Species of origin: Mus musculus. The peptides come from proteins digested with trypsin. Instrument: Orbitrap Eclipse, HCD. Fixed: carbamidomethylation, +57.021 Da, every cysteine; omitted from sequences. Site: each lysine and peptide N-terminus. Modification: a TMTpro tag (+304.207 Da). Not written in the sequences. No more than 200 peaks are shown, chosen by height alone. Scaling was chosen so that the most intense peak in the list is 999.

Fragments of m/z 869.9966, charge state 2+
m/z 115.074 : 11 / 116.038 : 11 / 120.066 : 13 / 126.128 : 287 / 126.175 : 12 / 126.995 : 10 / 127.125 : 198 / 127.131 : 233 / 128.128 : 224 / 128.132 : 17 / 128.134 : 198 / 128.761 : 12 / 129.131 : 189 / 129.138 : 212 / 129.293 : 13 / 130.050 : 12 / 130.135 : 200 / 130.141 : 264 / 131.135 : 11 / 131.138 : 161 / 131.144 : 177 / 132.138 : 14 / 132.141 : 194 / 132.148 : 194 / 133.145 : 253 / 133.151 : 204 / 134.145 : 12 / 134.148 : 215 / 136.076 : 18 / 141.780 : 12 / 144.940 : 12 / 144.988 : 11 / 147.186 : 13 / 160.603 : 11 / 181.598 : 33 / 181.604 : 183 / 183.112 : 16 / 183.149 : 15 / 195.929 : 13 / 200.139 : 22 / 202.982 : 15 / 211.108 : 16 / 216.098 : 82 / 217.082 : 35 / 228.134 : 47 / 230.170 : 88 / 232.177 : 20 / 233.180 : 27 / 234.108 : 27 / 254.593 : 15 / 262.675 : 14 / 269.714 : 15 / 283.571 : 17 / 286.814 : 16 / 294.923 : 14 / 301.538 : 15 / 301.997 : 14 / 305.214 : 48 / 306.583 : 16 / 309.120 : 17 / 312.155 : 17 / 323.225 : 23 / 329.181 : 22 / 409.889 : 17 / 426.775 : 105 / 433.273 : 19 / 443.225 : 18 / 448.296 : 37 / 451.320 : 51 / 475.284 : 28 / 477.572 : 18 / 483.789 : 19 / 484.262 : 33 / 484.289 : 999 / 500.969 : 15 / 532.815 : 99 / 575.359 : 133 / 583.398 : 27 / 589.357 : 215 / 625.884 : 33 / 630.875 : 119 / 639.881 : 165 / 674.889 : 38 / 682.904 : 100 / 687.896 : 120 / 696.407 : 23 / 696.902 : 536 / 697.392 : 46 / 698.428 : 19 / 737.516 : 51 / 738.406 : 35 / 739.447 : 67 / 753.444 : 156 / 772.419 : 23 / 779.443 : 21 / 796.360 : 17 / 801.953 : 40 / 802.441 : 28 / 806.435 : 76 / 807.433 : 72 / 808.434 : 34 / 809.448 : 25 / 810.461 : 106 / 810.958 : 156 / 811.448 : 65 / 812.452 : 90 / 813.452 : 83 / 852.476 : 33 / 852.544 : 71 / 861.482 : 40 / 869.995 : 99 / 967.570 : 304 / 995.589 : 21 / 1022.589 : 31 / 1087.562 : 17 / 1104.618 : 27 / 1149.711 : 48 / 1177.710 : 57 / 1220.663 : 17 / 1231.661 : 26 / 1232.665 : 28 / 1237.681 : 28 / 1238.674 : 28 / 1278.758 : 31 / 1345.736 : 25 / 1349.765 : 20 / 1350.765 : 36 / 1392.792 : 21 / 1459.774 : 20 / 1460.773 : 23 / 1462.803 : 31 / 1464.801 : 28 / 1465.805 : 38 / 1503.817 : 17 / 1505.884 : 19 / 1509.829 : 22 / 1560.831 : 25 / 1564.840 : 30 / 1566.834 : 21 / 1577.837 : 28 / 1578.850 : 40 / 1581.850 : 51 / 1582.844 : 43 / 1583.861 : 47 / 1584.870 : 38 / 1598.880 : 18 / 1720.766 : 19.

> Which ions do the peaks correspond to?
120.066 = y1 +T, 234.108 = y2 +N, 772.419 = y7, 737.516 = b1 +K, 852.544 = b2 +D, 967.570 = b3 +D, 1177.710 = b5 +PL, 589.357 = b5^2, 1278.758 = b6 +T, 639.881 = b6^2, 1392.792 = b7 +N, 696.902 = b7^2, 1505.884 = b8 +L, 753.444 = b8^2, 810.461 = b9^2 +N, 216.098 = y2-H2O, 217.082 = y2-NH3, 329.181 = y3-H2O, 443.225 = y4-H2O, 630.875 = b6-H2O^2, 687.896 = b7-H2O^2, 801.953 = b9-NH3^2, 1149.711 = a5, 861.482 = prec-NH3^2, 869.995 = prec^2, 305.214 = intact tag, 126.128 = reporter ion, 127.125 = reporter ion, 127.131 = reporter ion, 128.128 = reporter ion, 128.132 = reporter ion, 128.134 = reporter ion, 129.131 = reporter ion, 129.138 = reporter ion, 130.135 = reporter ion, 130.141 = reporter ion, 131.135 = reporter ion, 131.138 = reporter ion, 131.144 = reporter ion, 132.138 = reporter ion, 132.141 = reporter ion, 132.148 = reporter ion, 133.145 = reporter ion, 133.151 = reporter ion, 134.145 = reporter ion, 134.148 = reporter ion, 810.958 = b9^2 iso1

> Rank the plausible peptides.
KDDPLTNLNT
Certainty: high

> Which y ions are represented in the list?
y1, y2 and y7.

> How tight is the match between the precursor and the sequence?
The error is +1.6 ppm relative to the theoretical m/z of 869.9952.